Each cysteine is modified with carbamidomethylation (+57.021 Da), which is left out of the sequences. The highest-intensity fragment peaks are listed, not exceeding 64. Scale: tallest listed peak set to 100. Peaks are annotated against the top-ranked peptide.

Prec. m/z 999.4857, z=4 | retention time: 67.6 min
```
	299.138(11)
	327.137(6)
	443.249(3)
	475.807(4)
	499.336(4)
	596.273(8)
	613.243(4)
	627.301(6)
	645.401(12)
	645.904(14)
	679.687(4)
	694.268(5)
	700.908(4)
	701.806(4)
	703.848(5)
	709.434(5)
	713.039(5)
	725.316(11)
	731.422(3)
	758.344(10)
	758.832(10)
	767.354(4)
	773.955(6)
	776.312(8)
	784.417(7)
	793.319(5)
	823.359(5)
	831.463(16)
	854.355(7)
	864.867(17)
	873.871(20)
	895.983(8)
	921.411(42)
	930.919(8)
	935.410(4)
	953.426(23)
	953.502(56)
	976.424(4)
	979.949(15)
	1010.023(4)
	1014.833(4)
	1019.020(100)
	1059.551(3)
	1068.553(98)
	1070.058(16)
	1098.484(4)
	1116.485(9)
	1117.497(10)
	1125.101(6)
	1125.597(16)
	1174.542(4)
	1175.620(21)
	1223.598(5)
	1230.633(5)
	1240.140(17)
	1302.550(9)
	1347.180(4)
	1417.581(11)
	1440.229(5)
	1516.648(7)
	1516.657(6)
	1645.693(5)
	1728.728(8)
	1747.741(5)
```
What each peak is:
  499.34 y4
  475.81 y8²⁺
  645.40 y11²⁺
  709.43 y12²⁺
  773.96 y13²⁺
  831.46 y14²⁺
  895.98 y15²⁺
  953.50 y16²⁺
  1019.02 y17²⁺
  679.69 y17³⁺
  1068.55 y18²⁺
  1125.10 y19²⁺
  1175.62 y20²⁺
  1240.14 y21²⁺
  1347.18 y23²⁺
  1440.23 y25²⁺
  1014.83 y26³⁺
  1223.60 y32³⁺
  327.14 b2
  596.27 b5
  725.32 b6
  854.36 b7
  953.43 b8
  1116.49 b9
  1302.55 b11
  1417.58 b12
  1516.65 b13
  1645.69 b14
  700.91 y12-NH3²⁺
  1010.02 y17-H2O²⁺
  1059.55 y18-H2O²⁺
  935.41 b8-H2O
  1098.48 b9-H2O
  1728.73 b15-H2O
  299.14 a2
  443.25 VETL internal
  627.30 PTAEEV internal
  645.90 y11²⁺ 13C
  1117.50 b9 13C
  1125.60 y19²⁺ 13C
Possible identities:
1. YYPTAEEVYGEDVETLVMDEDEQPLEQPIIKPVR, 99%
Error: +1.4 ppm
Matched intensity: 72%
Bonds covered: 21 of 33
Neutral mass: 3993.914 Da
Stretches of unproven order: P3-A5, G10-E11, P24-E26, Q27-I30, K31-R34

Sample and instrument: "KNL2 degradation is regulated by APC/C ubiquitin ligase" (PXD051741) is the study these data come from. This one is from Arabidopsis thaliana. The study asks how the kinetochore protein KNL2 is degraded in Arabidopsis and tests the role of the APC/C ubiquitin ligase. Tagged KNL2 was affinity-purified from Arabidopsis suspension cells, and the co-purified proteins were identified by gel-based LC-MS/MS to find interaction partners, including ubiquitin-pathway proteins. Sample conditions: extract: IgG bead affinity purification, in-gel tryptic digest. Digestion protease: trypsin. Note that the instrument was maXis.